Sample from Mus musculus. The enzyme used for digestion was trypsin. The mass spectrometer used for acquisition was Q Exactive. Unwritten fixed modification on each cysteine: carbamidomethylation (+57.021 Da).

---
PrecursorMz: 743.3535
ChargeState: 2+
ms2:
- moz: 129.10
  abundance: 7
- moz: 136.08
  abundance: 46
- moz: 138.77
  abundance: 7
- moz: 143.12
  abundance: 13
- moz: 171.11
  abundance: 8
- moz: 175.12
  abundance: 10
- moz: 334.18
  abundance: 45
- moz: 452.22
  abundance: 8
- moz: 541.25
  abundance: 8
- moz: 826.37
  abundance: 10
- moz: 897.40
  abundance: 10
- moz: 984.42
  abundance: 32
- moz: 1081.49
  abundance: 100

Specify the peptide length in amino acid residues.
Residue count: 14.

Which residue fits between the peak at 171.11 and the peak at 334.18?
The residue mass of tyrosine (Y) is 163.06, which matches the gap of 163.07.

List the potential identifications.
AVYAPSASTADYNR
Match confidence: secure

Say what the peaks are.
| m/z | ion |
|---|---|
| 136.08 | Imm-Y |
| 143.12 | a2 |
| 171.11 | b2 |
| 175.12 | y1 |
| 334.18 | b3 |
| 452.22 | y3 |
| 541.25 | y10^2 |
| 826.37 | y7 |
| 897.40 | y8 |
| 984.42 | y9 |
| 1081.49 | y10 |

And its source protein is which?
Isoform 1 of Transcription factor 4 (Tcf4, Q60722-2), residues 23 to 36; it is shared, with other genes numbering 2.